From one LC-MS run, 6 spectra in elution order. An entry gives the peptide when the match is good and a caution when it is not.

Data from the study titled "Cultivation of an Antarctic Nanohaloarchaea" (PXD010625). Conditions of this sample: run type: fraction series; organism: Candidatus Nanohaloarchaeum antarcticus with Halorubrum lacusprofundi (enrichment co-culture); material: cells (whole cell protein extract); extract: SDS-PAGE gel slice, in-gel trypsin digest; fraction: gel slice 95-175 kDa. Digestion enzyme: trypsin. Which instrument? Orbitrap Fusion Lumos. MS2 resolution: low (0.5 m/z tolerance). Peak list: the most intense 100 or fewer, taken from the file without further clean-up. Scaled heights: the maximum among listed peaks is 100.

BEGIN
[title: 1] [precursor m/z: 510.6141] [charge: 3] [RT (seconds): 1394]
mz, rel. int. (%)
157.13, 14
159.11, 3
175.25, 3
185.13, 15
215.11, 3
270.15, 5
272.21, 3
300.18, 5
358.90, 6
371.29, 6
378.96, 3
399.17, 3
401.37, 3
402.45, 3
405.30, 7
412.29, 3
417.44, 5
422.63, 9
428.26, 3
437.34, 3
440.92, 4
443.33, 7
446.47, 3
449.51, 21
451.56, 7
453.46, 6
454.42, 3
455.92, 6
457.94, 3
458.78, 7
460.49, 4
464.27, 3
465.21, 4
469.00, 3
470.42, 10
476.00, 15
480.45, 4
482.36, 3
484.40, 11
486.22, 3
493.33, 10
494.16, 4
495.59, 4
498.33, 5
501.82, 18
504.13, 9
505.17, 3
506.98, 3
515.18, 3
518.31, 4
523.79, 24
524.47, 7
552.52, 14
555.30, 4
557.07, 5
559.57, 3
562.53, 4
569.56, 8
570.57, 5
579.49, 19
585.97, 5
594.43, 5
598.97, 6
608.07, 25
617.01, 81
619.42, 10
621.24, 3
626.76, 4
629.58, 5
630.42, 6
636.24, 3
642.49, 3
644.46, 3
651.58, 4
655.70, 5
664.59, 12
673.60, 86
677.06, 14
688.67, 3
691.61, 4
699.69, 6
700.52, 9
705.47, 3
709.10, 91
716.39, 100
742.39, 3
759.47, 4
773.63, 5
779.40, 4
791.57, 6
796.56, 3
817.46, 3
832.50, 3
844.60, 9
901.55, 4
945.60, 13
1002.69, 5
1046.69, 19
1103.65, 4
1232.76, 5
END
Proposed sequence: IAIE[Carbamidomethyl]TTKPTNTQR
Chance of being right: 0.60
Close rivals: IAIETTK[Carbamidomethyl]PTNTQR [0.15]; anything else [0.25]
These differ only in where the modification sits.
Annotated peaks (first sequence):
* 157.13 = a2+ or y1-H2O+
* 175.25 = y1+
* 185.13 = b2+
* 358.90 = y6++
* 422.63 = y7++
* 449.51 = y11+++
* 484.40 = b4+
* 506.98 = b9++
* 518.31 = y4+
* 523.79 = y9++
* 608.07 = y10-H2O++
* 617.01 = y10++
* 619.42 = y5+
* 664.59 = y11-H2O++
* 673.60 = y11++
* 709.10 = y12++
* 716.39 = y6+
* 796.56 = b7-H2O+
* 844.60 = y7+
* 945.60 = y8+
* 1046.69 = y9+
* 1232.76 = y10+

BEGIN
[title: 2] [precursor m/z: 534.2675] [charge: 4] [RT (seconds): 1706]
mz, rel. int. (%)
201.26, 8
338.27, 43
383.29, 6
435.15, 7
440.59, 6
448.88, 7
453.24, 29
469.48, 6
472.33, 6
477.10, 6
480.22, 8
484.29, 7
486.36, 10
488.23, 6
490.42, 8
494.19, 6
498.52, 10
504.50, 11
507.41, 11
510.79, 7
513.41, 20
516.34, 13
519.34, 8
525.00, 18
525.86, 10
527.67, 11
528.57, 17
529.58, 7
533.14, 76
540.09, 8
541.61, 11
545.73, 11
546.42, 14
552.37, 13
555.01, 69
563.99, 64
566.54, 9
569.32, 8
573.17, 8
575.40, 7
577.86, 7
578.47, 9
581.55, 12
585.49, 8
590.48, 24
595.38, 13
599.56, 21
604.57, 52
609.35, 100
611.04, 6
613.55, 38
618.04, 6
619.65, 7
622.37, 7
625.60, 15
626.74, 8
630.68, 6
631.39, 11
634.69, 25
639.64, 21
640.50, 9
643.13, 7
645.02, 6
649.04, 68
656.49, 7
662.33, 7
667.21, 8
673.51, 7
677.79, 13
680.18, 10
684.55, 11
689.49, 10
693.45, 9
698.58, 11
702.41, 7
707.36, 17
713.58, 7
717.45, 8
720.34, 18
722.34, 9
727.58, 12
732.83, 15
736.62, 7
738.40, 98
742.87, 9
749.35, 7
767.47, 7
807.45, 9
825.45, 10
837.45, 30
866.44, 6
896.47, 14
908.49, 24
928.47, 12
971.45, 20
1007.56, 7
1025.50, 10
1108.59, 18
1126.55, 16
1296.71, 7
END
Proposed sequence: EKHTETVAETVAVEGVDYR via the M+1 peak
Chance of being right: 0.99
Annotated peaks:
* 338.27 = y2+
* 435.15 = y3-H2O+
* 448.88 = b8++
* 453.24 = y3+
* 504.50 = y9++ or b9-H2O++
* 513.41 = b9++
* 552.37 = y4+
* 555.01 = y10++
* 563.99 = b10++
* 604.57 = b11-H2O++
* 609.35 = y5+
* 613.55 = b11++
* 649.04 = b12++
* 689.49 = b13-H2O++
* 698.58 = b13++
* 720.34 = y6-H2O+
* 738.40 = y6+
* 807.45 = b7-H2O+
* 825.45 = b7+
* 837.45 = y7+
* 896.47 = b8+
* 908.49 = y8+
* 1025.50 = b9+
* 1108.59 = y10+
* 1126.55 = b10+
* 1296.71 = b12+

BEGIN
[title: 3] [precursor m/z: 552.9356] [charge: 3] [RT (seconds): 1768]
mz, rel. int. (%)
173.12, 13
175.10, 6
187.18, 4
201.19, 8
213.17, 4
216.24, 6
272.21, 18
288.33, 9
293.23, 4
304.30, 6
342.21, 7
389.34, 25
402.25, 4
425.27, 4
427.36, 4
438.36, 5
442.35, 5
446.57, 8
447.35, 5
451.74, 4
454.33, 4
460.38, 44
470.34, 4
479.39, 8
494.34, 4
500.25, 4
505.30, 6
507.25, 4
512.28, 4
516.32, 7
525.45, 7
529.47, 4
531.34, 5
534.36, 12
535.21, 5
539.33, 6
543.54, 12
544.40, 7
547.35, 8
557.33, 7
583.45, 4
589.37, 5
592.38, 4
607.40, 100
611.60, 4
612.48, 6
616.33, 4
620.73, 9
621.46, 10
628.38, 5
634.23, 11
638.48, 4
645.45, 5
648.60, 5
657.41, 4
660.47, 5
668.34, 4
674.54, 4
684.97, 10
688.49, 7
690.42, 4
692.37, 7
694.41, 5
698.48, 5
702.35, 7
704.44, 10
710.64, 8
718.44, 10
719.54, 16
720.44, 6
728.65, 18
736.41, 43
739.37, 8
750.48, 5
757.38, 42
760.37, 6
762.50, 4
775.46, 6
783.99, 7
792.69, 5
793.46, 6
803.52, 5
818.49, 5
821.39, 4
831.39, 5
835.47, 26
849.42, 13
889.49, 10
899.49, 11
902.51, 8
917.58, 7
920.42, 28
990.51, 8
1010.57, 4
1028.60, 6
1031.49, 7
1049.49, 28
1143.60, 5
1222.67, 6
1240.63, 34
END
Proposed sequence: AESKPDEYEFATLR via the M+1 peak
Chance of being right: 0.99
Annotated peaks:
* 173.12 = a2+
* 175.10 = y1+
* 201.19 = b2+
* 288.33 = y2+
* 389.34 = y3+
* 442.35 = y4-H2O+
* 460.38 = y4+
* 589.37 = y5-H2O+
* 607.40 = y5+
* 620.73 = y10++
* 628.38 = b6+
* 634.23 = b11++
* 684.97 = b12++ or y11++
* 718.44 = y6-H2O+
* 719.54 = y12-H2O++ or y6-NH3+
* 728.65 = y12++
* 736.41 = y6+
* 739.37 = b7-H2O+
* 757.38 = b7+
* 899.49 = y7+
* 902.51 = b8-H2O+
* 920.42 = b8+
* 1028.60 = y8+
* 1031.49 = b9-H2O+
* 1049.49 = b9+
* 1143.60 = y9+
* 1240.63 = y10+

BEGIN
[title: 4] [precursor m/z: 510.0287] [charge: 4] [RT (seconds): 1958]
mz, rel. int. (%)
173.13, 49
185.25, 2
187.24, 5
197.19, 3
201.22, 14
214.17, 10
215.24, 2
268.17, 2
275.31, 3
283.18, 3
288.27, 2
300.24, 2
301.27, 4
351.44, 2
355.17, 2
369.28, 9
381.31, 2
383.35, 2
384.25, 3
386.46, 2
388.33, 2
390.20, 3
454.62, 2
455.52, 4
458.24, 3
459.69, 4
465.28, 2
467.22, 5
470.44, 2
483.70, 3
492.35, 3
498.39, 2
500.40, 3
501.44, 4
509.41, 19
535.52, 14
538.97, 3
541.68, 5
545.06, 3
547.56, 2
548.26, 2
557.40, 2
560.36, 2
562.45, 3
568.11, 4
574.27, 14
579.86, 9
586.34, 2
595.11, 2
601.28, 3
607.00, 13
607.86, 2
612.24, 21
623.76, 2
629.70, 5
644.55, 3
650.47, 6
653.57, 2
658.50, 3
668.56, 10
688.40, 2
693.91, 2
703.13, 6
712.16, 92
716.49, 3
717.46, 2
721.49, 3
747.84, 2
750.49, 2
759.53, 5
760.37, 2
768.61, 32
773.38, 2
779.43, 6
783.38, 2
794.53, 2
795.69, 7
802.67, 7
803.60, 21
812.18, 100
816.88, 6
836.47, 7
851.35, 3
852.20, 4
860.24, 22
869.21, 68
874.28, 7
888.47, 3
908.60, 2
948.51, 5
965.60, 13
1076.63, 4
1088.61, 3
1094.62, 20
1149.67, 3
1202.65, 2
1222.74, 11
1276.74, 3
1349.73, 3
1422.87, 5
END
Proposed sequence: SIVNSISLKEGEEDFLKK via the M+1 peak
Chance of being right: 0.99
Annotated peaks:
* 173.13 = a2+
* 201.22 = b2+
* 275.31 = y2+
* 300.24 = b3+
* 388.33 = y3+
* 501.44 = b5+
* 535.52 = y4+
* 579.86 = y15+++
* 612.24 = y10++
* 650.47 = y5+
* 668.56 = y11++
* 693.91 = b13++
* 712.16 = y12++
* 768.61 = y13++
* 779.43 = y6+
* 812.18 = y14++
* 860.24 = y15-H2O++
* 869.21 = y15++
* 908.60 = y7+
* 948.51 = y8-NH3+
* 965.60 = y8+
* 1076.63 = y9-H2O+
* 1094.62 = y9+
* 1222.74 = y10+
* 1422.87 = y12+

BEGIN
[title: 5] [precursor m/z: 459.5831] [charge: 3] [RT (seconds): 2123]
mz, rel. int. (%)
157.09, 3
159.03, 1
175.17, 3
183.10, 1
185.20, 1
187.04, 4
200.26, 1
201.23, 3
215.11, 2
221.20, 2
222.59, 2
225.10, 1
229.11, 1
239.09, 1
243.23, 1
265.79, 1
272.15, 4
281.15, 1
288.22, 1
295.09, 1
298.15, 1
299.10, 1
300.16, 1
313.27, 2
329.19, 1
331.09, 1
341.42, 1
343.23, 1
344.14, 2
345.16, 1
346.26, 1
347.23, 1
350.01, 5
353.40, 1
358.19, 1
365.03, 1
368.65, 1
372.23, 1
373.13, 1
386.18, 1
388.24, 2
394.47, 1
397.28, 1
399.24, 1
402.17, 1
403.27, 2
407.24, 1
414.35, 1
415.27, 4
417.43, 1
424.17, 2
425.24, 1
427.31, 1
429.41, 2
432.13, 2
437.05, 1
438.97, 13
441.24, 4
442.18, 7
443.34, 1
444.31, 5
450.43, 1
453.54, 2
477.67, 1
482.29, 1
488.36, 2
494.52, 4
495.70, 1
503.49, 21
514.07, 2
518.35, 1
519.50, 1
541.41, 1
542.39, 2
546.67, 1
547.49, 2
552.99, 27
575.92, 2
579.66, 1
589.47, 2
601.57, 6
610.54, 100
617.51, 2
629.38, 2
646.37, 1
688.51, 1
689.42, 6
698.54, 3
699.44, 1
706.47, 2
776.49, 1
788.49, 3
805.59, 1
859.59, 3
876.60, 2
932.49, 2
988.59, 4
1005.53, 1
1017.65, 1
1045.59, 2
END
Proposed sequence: GVDVEAVFDRIR via the M+1 peak
Chance of being right: 0.99
Annotated peaks:
* 157.09 = b2+
* 175.17 = y1+
* 222.59 = y3++
* 272.15 = b3+
* 403.27 = y6++
* 438.97 = y7++
* 444.31 = y3+
* 503.49 = y8++
* 552.99 = y9++
* 610.54 = y10++
* 689.42 = y5-NH3+
* 706.47 = y5+
* 788.49 = y6-NH3+
* 932.49 = b9+
* 988.59 = y8-NH3+

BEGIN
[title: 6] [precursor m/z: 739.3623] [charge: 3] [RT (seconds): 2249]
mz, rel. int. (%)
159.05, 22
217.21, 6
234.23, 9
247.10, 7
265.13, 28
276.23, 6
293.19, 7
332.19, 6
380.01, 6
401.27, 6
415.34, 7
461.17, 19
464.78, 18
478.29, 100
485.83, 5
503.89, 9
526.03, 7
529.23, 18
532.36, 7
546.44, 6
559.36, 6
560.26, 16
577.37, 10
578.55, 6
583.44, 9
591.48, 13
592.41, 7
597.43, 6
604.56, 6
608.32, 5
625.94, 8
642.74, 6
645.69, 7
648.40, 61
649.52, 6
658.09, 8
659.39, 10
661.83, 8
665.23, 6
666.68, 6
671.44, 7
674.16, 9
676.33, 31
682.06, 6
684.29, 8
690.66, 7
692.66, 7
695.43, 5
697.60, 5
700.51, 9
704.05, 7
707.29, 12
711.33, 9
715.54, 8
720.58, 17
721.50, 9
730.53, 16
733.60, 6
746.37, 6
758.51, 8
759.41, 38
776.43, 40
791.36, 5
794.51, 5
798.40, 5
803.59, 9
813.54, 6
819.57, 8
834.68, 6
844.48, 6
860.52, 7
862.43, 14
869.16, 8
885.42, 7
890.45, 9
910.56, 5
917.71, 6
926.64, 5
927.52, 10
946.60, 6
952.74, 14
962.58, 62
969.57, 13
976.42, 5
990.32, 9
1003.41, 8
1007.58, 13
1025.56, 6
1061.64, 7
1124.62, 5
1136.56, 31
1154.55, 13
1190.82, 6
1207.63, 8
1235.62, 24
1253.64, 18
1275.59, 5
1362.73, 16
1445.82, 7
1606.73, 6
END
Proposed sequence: EYADVFKGDEVWQGIPFSK via the M+1 peak
Chance of being right: 0.99
Annotated peaks:
* 159.05 = immonium W
* 217.21 = y2-NH3+
* 234.23 = y2+
* 265.13 = a2+
* 293.19 = b2+
* 461.17 = b4-H2O+
* 478.29 = y4+
* 560.26 = b5-H2O+
* 591.48 = y5+
* 648.40 = y6+
* 649.52 = y6+ iso1
* 682.06 = y12++
* 707.29 = b6-H2O+
* 711.33 = b12-H2O++
* 720.58 = b12++
* 758.51 = y7-H2O+
* 759.41 = y7-NH3+
* 776.43 = y7+
* 819.57 = y14++
* 869.16 = y15++
* 910.56 = b8+
* 926.64 = y16++
* 962.58 = y8+
* 1007.58 = b9-H2O+
* 1025.56 = b9+
* 1061.64 = y9+
* 1136.56 = b10-H2O+
* 1154.55 = b10+
* 1190.82 = y10+
* 1235.62 = b11-H2O+
* 1253.64 = b11+
* 1362.73 = y12+
* 1606.73 = b14-H2O+